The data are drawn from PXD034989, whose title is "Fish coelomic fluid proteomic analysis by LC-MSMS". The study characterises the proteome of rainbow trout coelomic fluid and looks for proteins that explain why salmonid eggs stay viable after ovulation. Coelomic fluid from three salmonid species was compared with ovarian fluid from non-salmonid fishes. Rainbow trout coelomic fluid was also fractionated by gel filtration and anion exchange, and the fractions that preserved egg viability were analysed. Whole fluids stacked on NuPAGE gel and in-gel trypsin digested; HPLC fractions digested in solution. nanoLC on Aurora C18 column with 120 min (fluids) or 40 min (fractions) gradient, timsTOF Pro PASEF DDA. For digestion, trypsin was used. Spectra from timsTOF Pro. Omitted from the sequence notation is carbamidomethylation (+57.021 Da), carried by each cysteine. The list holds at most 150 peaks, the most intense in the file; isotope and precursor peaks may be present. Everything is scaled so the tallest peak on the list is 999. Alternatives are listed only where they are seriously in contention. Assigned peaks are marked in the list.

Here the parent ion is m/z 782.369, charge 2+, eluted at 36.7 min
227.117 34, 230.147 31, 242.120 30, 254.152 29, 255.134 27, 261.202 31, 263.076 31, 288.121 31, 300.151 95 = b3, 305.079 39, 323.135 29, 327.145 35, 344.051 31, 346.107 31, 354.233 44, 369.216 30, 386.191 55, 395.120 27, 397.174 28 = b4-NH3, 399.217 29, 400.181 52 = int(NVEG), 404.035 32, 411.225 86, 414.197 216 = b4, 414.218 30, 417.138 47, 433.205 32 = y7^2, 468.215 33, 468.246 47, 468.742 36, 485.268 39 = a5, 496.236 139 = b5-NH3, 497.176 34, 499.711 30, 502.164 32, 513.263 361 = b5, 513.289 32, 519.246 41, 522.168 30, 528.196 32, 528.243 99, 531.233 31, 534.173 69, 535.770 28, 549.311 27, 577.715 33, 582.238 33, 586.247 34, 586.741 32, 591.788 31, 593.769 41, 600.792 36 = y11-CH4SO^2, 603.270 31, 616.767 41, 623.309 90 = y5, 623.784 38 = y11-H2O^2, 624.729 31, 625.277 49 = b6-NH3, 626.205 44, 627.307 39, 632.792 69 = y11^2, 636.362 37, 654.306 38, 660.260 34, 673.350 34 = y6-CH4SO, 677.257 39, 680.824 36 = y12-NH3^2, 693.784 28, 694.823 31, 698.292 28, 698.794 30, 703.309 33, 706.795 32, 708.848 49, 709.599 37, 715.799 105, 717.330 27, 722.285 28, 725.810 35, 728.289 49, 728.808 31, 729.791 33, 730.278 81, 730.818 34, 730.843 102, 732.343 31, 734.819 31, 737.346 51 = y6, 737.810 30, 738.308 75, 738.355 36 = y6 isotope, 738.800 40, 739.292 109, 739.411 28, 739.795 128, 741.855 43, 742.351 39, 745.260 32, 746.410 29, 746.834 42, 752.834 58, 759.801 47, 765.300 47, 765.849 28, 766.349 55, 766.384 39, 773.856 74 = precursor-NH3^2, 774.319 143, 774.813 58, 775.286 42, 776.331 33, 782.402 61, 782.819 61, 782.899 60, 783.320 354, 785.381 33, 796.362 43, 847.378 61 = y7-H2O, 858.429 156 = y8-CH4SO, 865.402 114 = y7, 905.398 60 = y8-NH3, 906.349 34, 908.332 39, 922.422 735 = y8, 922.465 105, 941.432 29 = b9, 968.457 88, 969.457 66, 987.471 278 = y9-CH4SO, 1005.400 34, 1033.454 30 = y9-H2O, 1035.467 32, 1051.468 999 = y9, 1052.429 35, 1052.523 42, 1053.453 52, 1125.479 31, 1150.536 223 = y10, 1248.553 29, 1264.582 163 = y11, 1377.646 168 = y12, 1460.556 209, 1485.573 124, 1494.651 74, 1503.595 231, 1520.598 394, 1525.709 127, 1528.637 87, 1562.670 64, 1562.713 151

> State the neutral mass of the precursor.
1562.723 Da; that is (m/z − 1.00728) times 2.

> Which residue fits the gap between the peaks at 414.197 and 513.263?
The gap comes to 99.066. The residue that fits is valine (V), residue mass 99.068.

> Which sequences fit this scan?
DALNVEGQNTM[Oxidation]DIK
Estimated confidence: 0.99

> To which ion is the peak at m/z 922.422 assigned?
At m/z 922.422 the ion is y8, which denotes the last 8 residues (GQNTMDIK), charge 1+.

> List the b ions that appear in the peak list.
b3, b4, b5 and b9.